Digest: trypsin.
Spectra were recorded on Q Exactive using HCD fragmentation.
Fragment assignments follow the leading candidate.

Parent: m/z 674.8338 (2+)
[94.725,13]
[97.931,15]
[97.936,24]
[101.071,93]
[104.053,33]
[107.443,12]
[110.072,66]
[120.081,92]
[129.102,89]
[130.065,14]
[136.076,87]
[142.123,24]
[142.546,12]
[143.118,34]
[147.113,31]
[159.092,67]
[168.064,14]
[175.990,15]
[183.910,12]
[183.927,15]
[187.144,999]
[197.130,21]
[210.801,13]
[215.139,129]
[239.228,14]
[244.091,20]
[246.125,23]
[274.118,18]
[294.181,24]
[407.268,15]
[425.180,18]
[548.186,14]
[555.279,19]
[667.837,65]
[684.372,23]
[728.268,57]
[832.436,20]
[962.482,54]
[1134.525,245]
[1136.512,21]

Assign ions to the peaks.
m/z 147.113: y1 +K
m/z 294.181: y2 +F
m/z 407.268: y3 +I
m/z 684.372: y5 +NY
m/z 962.482: y7 +MF
m/z 1134.525: y9 +GD
m/z 215.139: b2 +TI
m/z 129.102: y1-H2O
m/z 197.130: b2-H2O
m/z 187.144: a2
m/z 425.180: int FNY
m/z 104.053: imm M
m/z 120.081: imm F
m/z 136.076: imm Y

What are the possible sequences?
TIGDMFNYIFK (0.99)

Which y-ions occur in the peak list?
y1, y2, y3, y5, y7 and y9.

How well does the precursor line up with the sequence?
Error -0.2 ppm vs. calculated m/z 674.8339.

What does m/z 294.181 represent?
Assignment for m/z 294.181: y2, i.e. the last 2 residues (FK), charge 1+.

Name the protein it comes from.
Aspartate--tRNA ligase, cytoplasmic (NEMVEDRAFT_v1g205625, A7S265), residues 310 to 320.